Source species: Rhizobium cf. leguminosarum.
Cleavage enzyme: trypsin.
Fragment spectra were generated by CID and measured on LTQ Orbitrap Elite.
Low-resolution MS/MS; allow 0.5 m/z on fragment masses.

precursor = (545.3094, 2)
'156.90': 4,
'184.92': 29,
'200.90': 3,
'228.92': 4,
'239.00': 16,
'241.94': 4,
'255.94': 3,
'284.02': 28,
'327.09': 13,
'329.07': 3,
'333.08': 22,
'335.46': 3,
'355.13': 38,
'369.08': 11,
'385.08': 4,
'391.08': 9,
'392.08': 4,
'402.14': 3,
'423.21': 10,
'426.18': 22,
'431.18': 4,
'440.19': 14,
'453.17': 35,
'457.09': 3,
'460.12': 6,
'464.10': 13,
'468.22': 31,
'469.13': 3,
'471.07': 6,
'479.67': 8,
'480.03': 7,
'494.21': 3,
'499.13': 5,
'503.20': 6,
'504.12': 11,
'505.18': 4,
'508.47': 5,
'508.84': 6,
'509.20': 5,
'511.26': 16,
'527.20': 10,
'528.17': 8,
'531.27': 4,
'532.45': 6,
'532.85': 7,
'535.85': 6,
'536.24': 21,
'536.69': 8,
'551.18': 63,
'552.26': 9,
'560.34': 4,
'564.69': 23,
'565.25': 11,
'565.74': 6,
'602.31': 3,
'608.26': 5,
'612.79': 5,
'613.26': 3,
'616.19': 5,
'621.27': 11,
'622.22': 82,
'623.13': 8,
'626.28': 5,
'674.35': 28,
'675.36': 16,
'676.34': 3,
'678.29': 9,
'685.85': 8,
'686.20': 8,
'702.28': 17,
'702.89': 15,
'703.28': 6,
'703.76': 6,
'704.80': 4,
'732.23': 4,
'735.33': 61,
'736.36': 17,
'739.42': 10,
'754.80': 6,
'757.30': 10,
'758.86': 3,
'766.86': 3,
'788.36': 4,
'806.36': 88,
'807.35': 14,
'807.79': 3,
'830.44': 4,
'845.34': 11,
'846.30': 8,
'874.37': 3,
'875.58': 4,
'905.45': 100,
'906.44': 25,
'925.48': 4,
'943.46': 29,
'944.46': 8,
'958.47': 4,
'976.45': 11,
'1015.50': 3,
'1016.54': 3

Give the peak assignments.
184.92  b2
284.02  b3
327.09  a4
333.08  y2
355.13  b4
453.17  y8 2+
464.10  y3
468.22  b5
469.13  b5 iso1
511.26  a6
536.24  p-H2O 2+
551.18  y4
552.26  y4 iso1
608.26  b7-H2O
622.22  y5
623.13  y5 iso1
626.28  b7
735.33  y6
736.36  y6 iso1
739.42  b8-H2O
757.30  b8
788.36  y7-H2O
806.36  y7
807.35  y7 iso1
905.45  y8
906.44  y8 iso1
925.48  b9-H2O
943.46  b9
944.46  b9 iso1
958.47  y9-H2O
976.45  y9

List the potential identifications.
IAVAIASMWK (0.99)